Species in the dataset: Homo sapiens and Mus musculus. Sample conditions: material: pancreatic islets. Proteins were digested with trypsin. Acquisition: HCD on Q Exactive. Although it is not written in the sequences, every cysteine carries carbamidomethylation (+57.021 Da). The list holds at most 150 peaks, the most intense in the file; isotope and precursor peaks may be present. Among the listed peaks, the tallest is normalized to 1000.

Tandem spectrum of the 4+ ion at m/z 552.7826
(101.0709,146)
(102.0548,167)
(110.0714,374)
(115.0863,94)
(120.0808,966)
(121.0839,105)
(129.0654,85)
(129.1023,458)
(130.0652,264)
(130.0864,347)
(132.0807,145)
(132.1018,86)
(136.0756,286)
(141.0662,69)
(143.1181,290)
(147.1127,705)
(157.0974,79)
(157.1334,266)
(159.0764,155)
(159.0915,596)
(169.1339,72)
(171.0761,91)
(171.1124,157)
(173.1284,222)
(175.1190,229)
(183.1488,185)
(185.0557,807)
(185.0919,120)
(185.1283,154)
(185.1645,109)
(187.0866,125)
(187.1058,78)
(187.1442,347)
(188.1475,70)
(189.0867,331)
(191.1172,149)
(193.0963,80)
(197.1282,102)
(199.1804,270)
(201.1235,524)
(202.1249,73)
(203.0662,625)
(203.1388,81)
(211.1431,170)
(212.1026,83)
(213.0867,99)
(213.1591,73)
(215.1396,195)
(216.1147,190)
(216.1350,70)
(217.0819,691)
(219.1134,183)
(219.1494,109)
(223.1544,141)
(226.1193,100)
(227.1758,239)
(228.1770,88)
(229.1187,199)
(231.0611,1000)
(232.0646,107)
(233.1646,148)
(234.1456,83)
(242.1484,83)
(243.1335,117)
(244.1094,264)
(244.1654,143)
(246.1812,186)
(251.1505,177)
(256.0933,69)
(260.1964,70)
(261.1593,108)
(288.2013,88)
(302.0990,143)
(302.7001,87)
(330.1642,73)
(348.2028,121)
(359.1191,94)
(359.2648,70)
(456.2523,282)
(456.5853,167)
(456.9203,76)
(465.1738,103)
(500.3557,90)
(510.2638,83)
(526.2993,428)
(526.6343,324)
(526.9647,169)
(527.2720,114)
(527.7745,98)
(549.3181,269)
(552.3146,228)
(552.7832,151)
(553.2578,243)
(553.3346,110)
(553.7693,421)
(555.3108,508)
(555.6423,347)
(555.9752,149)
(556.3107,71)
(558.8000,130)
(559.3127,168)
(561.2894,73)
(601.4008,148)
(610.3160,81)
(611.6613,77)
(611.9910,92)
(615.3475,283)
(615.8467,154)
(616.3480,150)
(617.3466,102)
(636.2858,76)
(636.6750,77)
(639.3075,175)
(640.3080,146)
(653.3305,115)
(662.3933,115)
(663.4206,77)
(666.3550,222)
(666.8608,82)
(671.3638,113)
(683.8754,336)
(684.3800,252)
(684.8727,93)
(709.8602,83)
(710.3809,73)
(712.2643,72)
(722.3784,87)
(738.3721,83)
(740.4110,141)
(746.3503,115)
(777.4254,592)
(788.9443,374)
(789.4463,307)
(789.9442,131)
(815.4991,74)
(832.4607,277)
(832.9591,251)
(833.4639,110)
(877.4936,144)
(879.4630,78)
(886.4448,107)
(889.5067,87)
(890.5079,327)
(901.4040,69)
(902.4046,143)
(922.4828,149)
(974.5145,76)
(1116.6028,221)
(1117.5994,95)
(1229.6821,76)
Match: DDAGWSPLHIAASAGRDEIVK (near certain, 99%)
Modifications: none
Monoisotopic mass: 2207.0971 Da
Mass error: +1.9 ppm
Peak labels:
102.0548 immonium E
110.0714 immonium H
129.1023 y1-H2O
130.0864 y1-NH3
147.1127 y1
159.0915 immonium W
203.0662 a2
231.0611 b2
232.0646 b2 isotope
246.1812 y2
302.0990 b3
348.2028 int PLH
359.1191 b4
359.2648 y3
456.2523 y13³⁺
456.5853 y13³⁺ isotope
456.9203 y13³⁺ 2nd isotope
526.2993 y15³⁺
526.6343 y15³⁺ isotope
526.9647 y15³⁺ 2nd isotope
552.7832 precursor⁴⁺
555.3108 y16³⁺
555.6423 y16³⁺ isotope
555.9752 y16³⁺ 2nd isotope
556.3107 y16³⁺ 3rd isotope
558.8000 y11²⁺
615.3475 y12²⁺
615.8467 y12²⁺ isotope
616.3480 y12²⁺ 2nd isotope
683.8754 y13²⁺
684.3800 y13²⁺ isotope
740.4110 y14²⁺
788.9443 y15²⁺
789.4463 y15²⁺ isotope
789.9442 y15²⁺ 2nd isotope
832.4607 y16²⁺
832.9591 y16²⁺ isotope
833.4639 y16²⁺ 2nd isotope
1116.6028 y11
1117.5994 y11 isotope
1229.6821 y12